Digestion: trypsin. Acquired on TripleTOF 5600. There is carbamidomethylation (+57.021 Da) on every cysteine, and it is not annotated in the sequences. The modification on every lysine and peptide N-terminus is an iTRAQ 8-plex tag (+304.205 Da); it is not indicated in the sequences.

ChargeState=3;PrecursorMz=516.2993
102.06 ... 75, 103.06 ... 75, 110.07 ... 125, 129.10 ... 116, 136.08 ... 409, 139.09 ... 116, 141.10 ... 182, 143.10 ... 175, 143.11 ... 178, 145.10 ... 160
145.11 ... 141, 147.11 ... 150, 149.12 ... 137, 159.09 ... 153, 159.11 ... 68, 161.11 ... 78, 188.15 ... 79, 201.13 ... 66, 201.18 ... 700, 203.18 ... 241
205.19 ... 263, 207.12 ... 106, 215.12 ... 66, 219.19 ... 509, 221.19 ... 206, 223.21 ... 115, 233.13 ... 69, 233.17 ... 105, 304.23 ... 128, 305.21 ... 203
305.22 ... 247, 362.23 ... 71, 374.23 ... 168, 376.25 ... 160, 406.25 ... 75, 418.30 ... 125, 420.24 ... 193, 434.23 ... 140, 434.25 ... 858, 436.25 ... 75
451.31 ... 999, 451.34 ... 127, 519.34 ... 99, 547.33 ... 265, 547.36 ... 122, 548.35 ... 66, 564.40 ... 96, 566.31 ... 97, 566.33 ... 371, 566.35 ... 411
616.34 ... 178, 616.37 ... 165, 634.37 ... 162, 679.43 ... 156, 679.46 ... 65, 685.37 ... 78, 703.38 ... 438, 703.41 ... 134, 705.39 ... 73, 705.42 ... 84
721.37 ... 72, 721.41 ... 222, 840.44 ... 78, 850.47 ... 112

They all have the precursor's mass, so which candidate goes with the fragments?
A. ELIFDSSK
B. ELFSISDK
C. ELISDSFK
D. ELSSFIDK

D, sequence ELSSFIDK.

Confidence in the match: secure
Labelled peaks: b1 at 434.25; y1 at 451.31; a2 at 519.34; b2 at 547.33; y2 at 566.35; b3-H2O at 616.37; b3 at 634.37; y3 at 679.43; b4-H2O at 703.38; b4 at 721.41; b5-H2O at 850.47